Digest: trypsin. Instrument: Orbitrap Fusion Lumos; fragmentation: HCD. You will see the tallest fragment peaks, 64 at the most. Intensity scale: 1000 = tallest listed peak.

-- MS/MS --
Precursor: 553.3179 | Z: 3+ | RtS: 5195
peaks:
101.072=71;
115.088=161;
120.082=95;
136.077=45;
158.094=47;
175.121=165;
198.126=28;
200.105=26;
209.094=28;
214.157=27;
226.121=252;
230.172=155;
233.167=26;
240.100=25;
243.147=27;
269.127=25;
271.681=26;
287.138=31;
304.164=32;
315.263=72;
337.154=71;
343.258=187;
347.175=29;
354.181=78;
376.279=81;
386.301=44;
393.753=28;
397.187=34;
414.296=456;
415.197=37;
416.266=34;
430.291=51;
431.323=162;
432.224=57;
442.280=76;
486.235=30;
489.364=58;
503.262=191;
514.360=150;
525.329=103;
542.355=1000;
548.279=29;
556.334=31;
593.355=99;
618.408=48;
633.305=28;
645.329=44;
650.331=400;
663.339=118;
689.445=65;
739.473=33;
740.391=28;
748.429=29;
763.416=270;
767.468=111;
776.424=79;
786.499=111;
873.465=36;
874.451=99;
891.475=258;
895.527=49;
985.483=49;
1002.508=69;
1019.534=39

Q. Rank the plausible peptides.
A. [TMT6plex]-LAQPQQLFAQER - very high

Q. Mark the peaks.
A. immonium Q (101.072) | immonium F (120.082) | y(1)-17 (158.094) | y(1) (175.121) | internal-QP-28 (198.126) | internal-AQ (200.105) | internal-QP (226.121) | whole tag (230.172) | y(2)-17 (287.138) | y(2) (304.164) | a(1) (315.263) | b(1) (343.258) | internal-FAQ (347.175) | internal-QPQ (354.181) | a(2) (386.301) | b(2) (414.296) | y(3)-17 (415.197) | y(3) (432.224) | y(4)-17 (486.235) | y(4) (503.262) | a(3) (514.360) | b(3)-17 (525.329) | b(3) (542.355) | y(5)-17 (633.305) | y(5) (650.331) | a(5) (739.473) | y(6) (763.416) | b(5) (767.468) | y(7)-18 (873.465) | y(7)-17 (874.451) | y(7) (891.475) | b(6) (895.527) | y(8)-17 (1002.508) | y(8) (1019.534)

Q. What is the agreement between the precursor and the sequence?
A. Theoretical m/z = 553.3123, thus error = +10.1 ppm.

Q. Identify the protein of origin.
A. Peptide chain release factor 3 (prfC, B8G1M0), residues 341 to 352.

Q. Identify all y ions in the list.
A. y1, y2, y3, y4, y5, y6, y7 and y8.

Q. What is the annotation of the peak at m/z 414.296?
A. The peak at m/z 414.296 belongs to b(2), i.e. the first 2 residues (LA), charge 1+.